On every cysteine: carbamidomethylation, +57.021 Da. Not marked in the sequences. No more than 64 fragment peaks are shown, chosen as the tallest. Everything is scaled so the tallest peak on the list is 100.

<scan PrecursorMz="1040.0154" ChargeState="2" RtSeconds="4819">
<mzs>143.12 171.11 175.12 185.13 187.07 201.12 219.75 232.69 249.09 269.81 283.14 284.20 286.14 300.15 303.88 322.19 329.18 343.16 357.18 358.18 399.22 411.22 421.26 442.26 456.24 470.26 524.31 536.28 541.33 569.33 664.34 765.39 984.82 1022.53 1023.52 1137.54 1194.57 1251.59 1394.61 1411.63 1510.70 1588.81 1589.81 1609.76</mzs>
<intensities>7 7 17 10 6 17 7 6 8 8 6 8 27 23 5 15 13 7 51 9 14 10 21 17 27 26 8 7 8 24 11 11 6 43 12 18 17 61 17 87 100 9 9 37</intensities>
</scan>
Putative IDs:
1) GIDALVVCGGDGSLTGADVFR (prob. 99%)
Modified residues: only the fixed ones
Mass error: +2.9 ppm
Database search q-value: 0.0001
Protein match: ATP-dependent 6-phosphofructokinase (ASPBRDRAFT_58280, A0A1L9U9F6)
Location: 107-127
Taxon: Aspergillus brasiliensis
Residues the ladder does not order: G1-I2, G12-L14, G16-A17
Assigned peaks:
175.12	y1+
322.19	y2+
421.26	y3+
536.28	y4+
664.34	y6+
765.39	y7+
1022.53	y10+
1137.54	y11+
1194.57	y12+
1251.59	y13+
1411.63	y14+
1510.70	y15+
1609.76	y16+
171.11	b2+
286.14	b3+
357.18	b4+
470.26	b5+
569.33	b6+
1394.61	y14-NH3+
143.12	a2+
329.18	a4+
442.26	a5+
541.33	a6+
185.13	int. AL
187.07	int. DA
201.12	int. SL
284.20	int. ALV
300.15	int. IDA
343.16	int. GADV
399.22	int. DALV

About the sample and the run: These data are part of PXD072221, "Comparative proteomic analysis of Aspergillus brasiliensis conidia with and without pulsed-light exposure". Sample species: Aspergillus brasiliensis CBS 101740. Recorded for this sample: strain: CBS 101740; material: conidia; treatment: untreated control; dose: 0 J/cm2. Digestion of the proteins employed trypsin. Acquisition was done on Q Exactive HF.